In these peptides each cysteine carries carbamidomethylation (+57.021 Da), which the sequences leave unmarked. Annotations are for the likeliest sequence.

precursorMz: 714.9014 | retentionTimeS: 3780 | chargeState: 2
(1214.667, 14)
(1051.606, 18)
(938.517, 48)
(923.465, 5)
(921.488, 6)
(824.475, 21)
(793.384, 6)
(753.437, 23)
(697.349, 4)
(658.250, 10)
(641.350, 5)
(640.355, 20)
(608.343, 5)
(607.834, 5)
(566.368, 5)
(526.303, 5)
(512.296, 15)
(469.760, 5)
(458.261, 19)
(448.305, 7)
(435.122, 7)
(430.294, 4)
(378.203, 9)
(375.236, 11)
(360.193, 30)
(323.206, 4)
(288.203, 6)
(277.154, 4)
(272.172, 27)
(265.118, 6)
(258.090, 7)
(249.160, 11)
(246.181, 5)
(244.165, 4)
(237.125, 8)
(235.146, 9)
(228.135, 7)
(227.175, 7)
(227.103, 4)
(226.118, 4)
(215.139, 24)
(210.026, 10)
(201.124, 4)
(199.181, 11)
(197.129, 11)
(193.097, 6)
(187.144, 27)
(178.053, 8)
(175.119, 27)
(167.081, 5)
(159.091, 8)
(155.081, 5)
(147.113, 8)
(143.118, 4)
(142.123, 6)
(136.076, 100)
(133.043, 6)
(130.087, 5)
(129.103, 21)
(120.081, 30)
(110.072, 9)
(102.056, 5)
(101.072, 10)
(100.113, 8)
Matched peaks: 175.119 y1 | 288.203 y2 | 375.236 y3 | 512.296 y4 | 640.355 y5 | 753.437 y6 | 824.475 y7 | 938.517 y8 | 469.760 y8++ | 1051.606 y9 | 526.303 y9++ | 1214.667 y10 | 607.834 y10++ | 215.139 b2 | 378.203 b3 | 921.488 y8-NH3 | 197.129 b2-H2O | 360.193 b3-H2O | 187.144 a2 | 201.124 SI internal | 228.135 LN internal | 237.125 TY-CO internal | 249.160 YL-CO internal | 265.118 TY internal | 277.154 YL internal | 101.072 Q immonium | 110.072 H immonium | 136.076 Y immonium
Peptide call: LTYLNALQHSIR, probability 0.99
PTMs: none; Formula: C64H105N19O18; Theoretical neutral mass: 1427.7885 Da; From protein: Solute carrier family 12 member 2 (SLC12A2, P55011); Taxon: Homo sapiens; Stretches of unproven order: L1-T2

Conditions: organism=Homo sapiens. Triton X-100/TBS protein extraction, ProteoMiner low-abundance protein enrichment, tryptic digestion, peptide fractionation; LC-MS/MS on Q Exactive HF with PRM verification. Sample details: material: colon tissue; method: LC-MS/MS, Q Exactive HF. Fragmentation used: HCD.